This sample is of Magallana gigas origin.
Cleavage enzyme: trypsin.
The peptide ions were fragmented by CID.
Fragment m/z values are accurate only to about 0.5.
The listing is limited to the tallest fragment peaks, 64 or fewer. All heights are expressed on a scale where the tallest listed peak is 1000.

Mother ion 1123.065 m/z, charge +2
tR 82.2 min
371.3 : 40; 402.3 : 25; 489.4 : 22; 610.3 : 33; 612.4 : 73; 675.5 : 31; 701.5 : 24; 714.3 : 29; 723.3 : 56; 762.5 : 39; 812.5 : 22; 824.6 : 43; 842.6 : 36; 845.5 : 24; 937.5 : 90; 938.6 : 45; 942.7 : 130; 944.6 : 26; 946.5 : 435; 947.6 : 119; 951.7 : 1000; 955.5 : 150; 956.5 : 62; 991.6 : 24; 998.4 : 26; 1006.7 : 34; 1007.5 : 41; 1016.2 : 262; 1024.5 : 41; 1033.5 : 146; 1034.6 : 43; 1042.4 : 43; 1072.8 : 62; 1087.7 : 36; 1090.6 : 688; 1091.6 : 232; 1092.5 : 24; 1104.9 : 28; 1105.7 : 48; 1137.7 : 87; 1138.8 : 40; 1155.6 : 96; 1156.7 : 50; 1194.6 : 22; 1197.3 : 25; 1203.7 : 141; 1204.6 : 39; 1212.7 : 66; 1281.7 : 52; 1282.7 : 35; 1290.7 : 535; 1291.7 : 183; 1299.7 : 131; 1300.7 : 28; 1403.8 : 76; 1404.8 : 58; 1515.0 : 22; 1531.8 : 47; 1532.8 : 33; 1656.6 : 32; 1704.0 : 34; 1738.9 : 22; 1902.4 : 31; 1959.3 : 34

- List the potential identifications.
  TLEPTGDQISIGSPSSSVQDVK, very high, 99%

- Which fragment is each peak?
  489.4 = y4, 675.5 = y6, 714.3 = b7, 762.5 = y7, 842.6 = b8, 937.5 = b9-H2O, 942.7 = y19-H2O^2, 946.5 = y9, 947.6 = y9 13C, 951.7 = y19^2, 955.5 = b9, 956.5 = b9 13C, 1016.2 = y20^2, 1024.5 = b10-H2O, 1033.5 = y10, 1034.6 = y10 13C, 1090.6 = y11, 1091.6 = y11 13C, 1137.7 = b11-H2O, 1138.8 = b11-H2O 13C, 1155.6 = b11, 1156.7 = b11 13C, 1194.6 = b12-H2O, 1203.7 = y12, 1204.6 = y12 13C, 1212.7 = b12, 1281.7 = b13-H2O, 1290.7 = y13, 1291.7 = y13 13C, 1299.7 = b13, 1300.7 = b13 13C, 1403.8 = y14, 1404.8 = y14 13C, 1531.8 = y15, 1532.8 = y15 13C, 1704.0 = y17, 1738.9 = b18-H2O